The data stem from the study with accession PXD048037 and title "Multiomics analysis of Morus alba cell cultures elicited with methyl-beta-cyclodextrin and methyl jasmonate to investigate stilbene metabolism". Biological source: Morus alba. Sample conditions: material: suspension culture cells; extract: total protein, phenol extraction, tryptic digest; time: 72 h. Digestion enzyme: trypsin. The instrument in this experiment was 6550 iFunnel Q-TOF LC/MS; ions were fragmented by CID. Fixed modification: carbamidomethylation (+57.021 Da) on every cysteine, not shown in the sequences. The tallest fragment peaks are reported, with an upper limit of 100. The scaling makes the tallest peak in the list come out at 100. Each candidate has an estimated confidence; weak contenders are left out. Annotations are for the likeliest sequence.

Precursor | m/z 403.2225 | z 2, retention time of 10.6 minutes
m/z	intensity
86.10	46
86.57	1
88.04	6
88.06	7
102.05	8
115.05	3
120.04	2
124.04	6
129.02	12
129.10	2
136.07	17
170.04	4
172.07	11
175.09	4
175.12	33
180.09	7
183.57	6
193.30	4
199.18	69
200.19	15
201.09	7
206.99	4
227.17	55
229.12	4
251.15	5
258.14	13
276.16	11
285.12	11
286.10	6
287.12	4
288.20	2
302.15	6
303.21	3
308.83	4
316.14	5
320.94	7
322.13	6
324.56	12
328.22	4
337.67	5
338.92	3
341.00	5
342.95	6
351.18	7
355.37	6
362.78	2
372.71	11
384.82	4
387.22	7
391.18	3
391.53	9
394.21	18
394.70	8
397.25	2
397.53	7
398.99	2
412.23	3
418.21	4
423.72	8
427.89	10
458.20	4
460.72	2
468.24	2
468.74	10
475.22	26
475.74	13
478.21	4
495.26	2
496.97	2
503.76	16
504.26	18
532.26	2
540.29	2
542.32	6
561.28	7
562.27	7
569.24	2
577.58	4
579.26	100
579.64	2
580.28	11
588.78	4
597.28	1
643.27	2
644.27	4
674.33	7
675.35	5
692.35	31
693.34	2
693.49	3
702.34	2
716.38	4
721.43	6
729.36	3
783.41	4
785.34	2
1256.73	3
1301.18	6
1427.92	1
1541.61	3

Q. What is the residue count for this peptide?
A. It has 7 residues.

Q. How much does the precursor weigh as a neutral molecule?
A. (m/z − 1.00728) × 2 = 804.430 Da.

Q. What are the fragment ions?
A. 276.16 -> y2; 391.18 -> y3; 478.21 -> y4; 579.26 -> y5; 692.35 -> y6; 227.17 -> b2; 328.22 -> b3; 129.10 -> y1-H2O; 258.14 -> y2-H2O; 674.33 -> y6-H2O; 337.67 -> y6-H2O^2; 397.25 -> b4-H2O; 199.18 -> a2; 394.21 -> precursor-H2O^2; 86.10 -> imm L/I

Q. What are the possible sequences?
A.
#1 ILTSDEK, good

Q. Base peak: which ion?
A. The peak at m/z 579.26 is the ion y5, which here means the last 5 residues (TSDEK), charge 1+.